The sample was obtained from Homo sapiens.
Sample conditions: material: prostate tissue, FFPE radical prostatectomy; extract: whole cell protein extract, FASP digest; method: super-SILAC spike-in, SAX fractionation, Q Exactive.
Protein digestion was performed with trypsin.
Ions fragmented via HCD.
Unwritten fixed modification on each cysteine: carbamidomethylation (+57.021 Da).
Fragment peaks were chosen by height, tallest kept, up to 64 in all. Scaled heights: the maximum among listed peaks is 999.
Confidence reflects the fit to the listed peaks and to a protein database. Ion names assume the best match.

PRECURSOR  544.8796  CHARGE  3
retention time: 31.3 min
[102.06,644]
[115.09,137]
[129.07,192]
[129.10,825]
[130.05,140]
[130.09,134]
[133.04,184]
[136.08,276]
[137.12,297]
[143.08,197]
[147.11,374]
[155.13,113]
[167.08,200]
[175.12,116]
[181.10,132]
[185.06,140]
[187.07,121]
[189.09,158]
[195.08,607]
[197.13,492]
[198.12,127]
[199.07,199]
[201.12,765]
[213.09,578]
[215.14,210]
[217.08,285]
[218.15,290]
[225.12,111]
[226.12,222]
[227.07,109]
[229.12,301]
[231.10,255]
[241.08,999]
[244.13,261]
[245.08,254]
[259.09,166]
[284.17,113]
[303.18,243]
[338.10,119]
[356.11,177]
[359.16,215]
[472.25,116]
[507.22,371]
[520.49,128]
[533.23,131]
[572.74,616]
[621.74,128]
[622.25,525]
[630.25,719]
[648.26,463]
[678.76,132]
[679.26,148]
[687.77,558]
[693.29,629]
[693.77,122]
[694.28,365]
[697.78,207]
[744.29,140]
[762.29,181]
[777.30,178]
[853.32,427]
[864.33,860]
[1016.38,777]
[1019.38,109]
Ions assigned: a1 102.06, y1-18 129.10, y1-17 130.09, imm. C(cam) 133.04, imm. Y 136.08, y1 147.11, int. AD 187.07, y2-17 201.12, int. ED-28 217.08, y2 218.15, int. ED-18 227.07, a2 231.10, b2-18 241.08, int. N[+0.9840]K 244.13, int. ED 245.08, b2 259.09, b3-18 356.11, int. DN[+0.9840]K 359.16, y4 507.22, y9^2 572.74, y10-17^2 621.74, y5 622.25, y10^2 630.25, y11-18^2 678.76, y11-17^2 679.26, y11^2 687.77, y6 693.29, b6-18 762.29, y7 853.32, y8 1016.38
Candidate sequences:
1. EEDN[+0.9840]KYCADCEAK [almost certain]
Monoisotopic mass: 1631.6080 Da
Precursor error: +5.5 ppm
Bond coverage: 10 of 12
Protein match: Stromal membrane-associated protein 1 (SMAP1, Q8IYB5)
Residues: 27-39
Observed mass: 1631.617 Da
Order not fixed by the main ion series: C10-E11